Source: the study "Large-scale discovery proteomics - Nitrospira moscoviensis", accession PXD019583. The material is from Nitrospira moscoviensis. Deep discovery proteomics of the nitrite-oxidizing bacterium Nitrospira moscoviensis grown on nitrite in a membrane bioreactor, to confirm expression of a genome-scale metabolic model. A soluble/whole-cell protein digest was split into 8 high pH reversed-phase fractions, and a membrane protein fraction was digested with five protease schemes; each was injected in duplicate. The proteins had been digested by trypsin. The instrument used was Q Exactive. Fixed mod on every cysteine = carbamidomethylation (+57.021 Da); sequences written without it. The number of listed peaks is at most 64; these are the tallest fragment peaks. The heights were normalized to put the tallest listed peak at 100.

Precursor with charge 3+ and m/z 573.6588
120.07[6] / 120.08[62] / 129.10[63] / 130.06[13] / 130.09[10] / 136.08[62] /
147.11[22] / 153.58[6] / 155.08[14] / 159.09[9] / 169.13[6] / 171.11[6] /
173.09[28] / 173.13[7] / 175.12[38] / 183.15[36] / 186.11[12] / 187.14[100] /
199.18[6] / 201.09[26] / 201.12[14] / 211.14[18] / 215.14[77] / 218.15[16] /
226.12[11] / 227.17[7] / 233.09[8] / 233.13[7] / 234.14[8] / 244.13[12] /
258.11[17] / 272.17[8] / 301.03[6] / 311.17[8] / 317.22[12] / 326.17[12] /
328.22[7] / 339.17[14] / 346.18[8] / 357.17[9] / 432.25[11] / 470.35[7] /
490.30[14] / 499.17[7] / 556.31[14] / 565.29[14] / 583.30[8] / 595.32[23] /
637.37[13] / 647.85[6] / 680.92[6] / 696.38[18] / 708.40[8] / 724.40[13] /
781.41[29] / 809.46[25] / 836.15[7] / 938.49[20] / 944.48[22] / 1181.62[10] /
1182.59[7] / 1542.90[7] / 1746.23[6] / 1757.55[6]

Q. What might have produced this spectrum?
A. TLIPLDKETIYASVR (confident, 99%)

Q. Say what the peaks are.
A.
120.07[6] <none> / 120.08[62] <none> / 129.10[63] <none> / 130.06[13] <none> / 130.09[10] <none> / 136.08[62] <Y immonium> /
147.11[22] <none> / 153.58[6] <none> / 155.08[14] <none> / 159.09[9] <none> / 169.13[6] <none> / 171.11[6] <none> /
173.09[28] <none> / 173.13[7] <none> / 175.12[38] <y1> / 183.15[36] <none> / 186.11[12] <none> / 187.14[100] <a2> /
199.18[6] <none> / 201.09[26] <none> / 201.12[14] <none> / 211.14[18] <none> / 215.14[77] <b2> / 218.15[16] <none> /
226.12[11] <none> / 227.17[7] <none> / 233.09[8] <none> / 233.13[7] <none> / 234.14[8] <none> / 244.13[12] <none> /
258.11[17] <none> / 272.17[8] <none> / 301.03[6] <none> / 311.17[8] <none> / 317.22[12] <none> / 326.17[12] <int(PLD)> /
328.22[7] <b3> / 339.17[14] <none> / 346.18[8] <none> / 357.17[9] <none> / 432.25[11] <y4> / 470.35[7] <none> /
490.30[14] <none> / 499.17[7] <none> / 556.31[14] <none> / 565.29[14] <none> / 583.30[8] <int(PLDKE)> / 595.32[23] <y5> /
637.37[13] <none> / 647.85[6] <y11 2+> / 680.92[6] <none> / 696.38[18] <y12 2+> / 708.40[8] <y6> / 724.40[13] <none> /
781.41[29] <none> / 809.46[25] <y7> / 836.15[7] <none> / 938.49[20] <y8> / 944.48[22] <none> / 1181.62[10] <y10> /
1182.59[7] <none> / 1542.90[7] <none> / 1746.23[6] <none> / 1757.55[6] <none>

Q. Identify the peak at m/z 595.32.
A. m/z 595.32, ion y5, the last 5 residues (YASVR), charge 1+.

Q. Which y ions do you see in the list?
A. y1, y4, y5, y6, y7, y8, y10, y11 and y12.

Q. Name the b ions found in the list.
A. b2 and b3.

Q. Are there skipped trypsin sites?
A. Missed cleavages: 1; C-terminal to K7.